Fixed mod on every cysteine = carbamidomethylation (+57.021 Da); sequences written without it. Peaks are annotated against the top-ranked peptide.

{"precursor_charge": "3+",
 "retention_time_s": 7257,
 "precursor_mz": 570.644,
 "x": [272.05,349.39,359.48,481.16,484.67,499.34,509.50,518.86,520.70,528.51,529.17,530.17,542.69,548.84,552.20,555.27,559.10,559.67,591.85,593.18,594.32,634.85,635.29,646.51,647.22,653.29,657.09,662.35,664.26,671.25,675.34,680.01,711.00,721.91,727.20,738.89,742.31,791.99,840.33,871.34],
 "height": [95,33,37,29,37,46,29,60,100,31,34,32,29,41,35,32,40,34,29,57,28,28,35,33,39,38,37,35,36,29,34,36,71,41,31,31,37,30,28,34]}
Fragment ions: 272.05 [y2]; 484.67 [b10^2+]; 520.70 [b11^2+]; 548.84 [b12^2+]; 591.85 [y12^2+]; 662.35 [b14^2+]; 671.25 [y6]; 742.31 [y7]; 840.33 [b8]
Match: LATELALQGAAGNIDPR (prob. 90%)
Modifications: none; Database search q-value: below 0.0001; From protein: HTH-type transcriptional regulator GalS (galS, P25748); Organism: Escherichia coli; Order not fixed by the main ion series: L1-L5, A6-Q8, G9-A10, N13-I14, P16-R17

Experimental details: The biological material was derived from Escherichia coli. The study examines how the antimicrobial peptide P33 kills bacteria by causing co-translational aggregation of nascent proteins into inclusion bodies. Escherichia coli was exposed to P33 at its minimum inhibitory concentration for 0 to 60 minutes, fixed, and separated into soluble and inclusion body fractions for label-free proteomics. enzyme=trypsin. Data were collected on LTQ Orbitrap Elite. The fragment scans are low resolution (about ±0.5 m/z).